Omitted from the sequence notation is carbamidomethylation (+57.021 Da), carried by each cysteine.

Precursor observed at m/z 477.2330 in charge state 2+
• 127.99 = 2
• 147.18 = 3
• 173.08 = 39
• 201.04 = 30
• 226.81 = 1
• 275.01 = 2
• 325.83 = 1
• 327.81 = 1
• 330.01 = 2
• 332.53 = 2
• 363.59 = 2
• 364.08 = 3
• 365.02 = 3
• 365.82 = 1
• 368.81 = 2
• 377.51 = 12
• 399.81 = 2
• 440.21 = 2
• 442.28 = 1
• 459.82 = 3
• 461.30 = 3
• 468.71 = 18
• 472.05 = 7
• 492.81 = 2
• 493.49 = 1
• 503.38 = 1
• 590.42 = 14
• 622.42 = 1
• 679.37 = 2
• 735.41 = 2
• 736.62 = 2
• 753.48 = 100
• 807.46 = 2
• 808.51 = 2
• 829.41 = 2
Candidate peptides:
- SIYEEGQK (prob. 0.99)
Formula: C41H64N10O16 | Precursor mass error: +1.3 ppm | Backbone bonds with an ion: 4 of 7 | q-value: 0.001 | Source protein: Chaperonin GroEL (groL, A0A975BD65) | Species: Desulfonema limicola | Neutral mass: 952.451 Da | Order not fixed by the main ion series: S1-I2, E5-Q7
Matched peaks: 147.18 [y1]; 461.30 [y4]; 590.42 [y5]; 753.48 [y6]; 377.51 [y6^2]; 201.04 [b2]; 364.08 [b3]; 735.41 [y6-H2O]; 173.08 [a2]

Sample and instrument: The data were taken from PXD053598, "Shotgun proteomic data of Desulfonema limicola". Organism of origin: Desulfonema limicola str. Jadebusen. Cell pellets lysed in urea/thiourea buffer, reduced, alkylated, trypsin in-solution digest; 1 µg peptides on nanoRSLC trap plus 25 cm C18 column, 240-min gradient, captive spray ESI positive, amaZon speed ETD ion trap, top-20 MS/MS. Sample details: strain: Jadebusen; material: cells; extract: whole-cell urea/thiourea lysate, tryptic in-solution digest (shotgun). Proteins were subjected to digestion with trypsin. Mass spectrometer used: Bruker Daltonics amaZon series. Fragment masses are of low resolution, good to about 0.5 m/z.